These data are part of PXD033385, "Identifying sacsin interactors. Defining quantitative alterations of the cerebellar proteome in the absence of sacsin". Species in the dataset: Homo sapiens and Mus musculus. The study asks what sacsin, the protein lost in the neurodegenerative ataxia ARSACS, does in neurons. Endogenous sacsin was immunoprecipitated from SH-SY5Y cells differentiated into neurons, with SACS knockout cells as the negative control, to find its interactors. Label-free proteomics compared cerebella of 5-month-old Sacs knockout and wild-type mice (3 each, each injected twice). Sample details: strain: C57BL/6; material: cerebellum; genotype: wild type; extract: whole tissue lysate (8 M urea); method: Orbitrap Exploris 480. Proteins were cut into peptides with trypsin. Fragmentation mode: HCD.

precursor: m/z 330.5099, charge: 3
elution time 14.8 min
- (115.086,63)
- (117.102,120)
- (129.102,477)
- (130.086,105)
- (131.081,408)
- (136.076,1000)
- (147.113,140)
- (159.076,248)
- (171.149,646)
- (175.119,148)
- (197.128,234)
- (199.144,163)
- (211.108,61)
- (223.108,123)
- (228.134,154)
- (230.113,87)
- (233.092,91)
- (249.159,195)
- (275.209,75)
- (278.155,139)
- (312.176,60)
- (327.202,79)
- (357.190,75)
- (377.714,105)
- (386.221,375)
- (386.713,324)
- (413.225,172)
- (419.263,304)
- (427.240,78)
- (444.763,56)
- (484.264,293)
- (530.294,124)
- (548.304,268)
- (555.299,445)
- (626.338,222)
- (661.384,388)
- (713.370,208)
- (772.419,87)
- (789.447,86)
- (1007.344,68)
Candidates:
  LYSAAATHR, 0.99
Modifications: none | Molecular formula: C43H68N14O13 | Share of listed intensity explained: 36%
Fragment matches: 136.076 = immonium Y, 175.119 = y1, 230.113 = internal SAA, 249.159 = a2, 278.155 = y5²⁺, 312.176 = y2, 357.190 = y7²⁺, 413.225 = y3, 484.264 = y4, 555.299 = y5, 626.338 = y6, 713.370 = y7